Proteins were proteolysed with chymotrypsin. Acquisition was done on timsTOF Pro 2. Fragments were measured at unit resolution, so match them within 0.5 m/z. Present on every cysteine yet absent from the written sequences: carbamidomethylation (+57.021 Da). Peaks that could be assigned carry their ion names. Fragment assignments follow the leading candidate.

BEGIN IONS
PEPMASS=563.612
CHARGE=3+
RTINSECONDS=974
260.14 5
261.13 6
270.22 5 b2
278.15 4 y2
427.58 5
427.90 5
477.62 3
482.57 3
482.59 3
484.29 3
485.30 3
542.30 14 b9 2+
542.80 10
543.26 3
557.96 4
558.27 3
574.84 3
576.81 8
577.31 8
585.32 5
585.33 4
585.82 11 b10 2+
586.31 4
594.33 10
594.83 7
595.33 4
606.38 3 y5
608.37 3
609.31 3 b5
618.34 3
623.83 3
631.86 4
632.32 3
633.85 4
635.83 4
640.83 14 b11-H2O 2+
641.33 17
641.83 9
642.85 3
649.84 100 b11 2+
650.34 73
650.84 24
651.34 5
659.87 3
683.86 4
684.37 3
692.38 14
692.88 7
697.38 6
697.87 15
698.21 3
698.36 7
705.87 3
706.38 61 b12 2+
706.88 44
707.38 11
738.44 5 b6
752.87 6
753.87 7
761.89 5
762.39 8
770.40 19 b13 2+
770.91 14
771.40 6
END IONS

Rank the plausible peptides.
#1 RLPKNETDESQIQM, 99%

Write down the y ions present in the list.
y2 and y5.

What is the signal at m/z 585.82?
The peak at m/z 585.82 belongs to b10 2+, i.e. the first 10 residues (RLPKNETDES), charge 2+.

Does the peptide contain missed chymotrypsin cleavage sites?
Zero.

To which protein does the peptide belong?
Complexin-3 (CPLX3, Q8WVH0), residues 81 to 94.